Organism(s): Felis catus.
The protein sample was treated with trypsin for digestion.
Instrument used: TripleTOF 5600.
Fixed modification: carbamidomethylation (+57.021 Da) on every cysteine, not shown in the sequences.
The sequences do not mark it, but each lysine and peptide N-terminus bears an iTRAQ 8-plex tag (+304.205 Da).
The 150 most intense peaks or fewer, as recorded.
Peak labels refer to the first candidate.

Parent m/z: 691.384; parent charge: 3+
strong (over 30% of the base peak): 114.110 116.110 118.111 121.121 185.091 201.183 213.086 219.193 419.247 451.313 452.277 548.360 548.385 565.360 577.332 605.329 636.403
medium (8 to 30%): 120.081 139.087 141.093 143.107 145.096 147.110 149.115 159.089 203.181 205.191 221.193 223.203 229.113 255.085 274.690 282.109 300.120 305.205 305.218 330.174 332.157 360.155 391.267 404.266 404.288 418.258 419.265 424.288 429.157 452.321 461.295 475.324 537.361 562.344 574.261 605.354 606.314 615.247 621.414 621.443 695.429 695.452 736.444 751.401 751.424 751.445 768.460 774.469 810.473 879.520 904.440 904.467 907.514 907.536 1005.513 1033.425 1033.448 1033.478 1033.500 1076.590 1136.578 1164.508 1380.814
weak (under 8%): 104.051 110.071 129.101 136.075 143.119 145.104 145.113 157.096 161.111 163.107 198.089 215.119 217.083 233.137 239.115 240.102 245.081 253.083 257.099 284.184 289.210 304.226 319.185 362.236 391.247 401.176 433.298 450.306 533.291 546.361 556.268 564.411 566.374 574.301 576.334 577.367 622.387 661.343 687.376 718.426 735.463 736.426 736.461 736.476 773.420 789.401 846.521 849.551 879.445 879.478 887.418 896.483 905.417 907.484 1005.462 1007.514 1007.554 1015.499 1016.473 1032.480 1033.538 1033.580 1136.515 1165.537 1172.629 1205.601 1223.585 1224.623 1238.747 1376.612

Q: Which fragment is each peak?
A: reporter at 114.110, reporter at 116.110, reporter at 118.111, reporter at 121.121, a1 at 424.288, y1 at 451.313, b1 at 452.277, a2 at 537.361, b2 at 565.360, y3 at 621.414, b3 at 636.403, y4-H2O at 718.426, y4 at 736.444, b4 at 751.424, b5 at 879.478, b8-H2O at 1205.601

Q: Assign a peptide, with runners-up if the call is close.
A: FLADQQSEIDGLK
Reliability: confident, 99%
Another precursor seems to contribute: NWPSDEMPDFPK [z=3] - b2 at 605.329, y3 at 695.429, b5 at 904.440, y5 at 907.514, b6 at 1033.478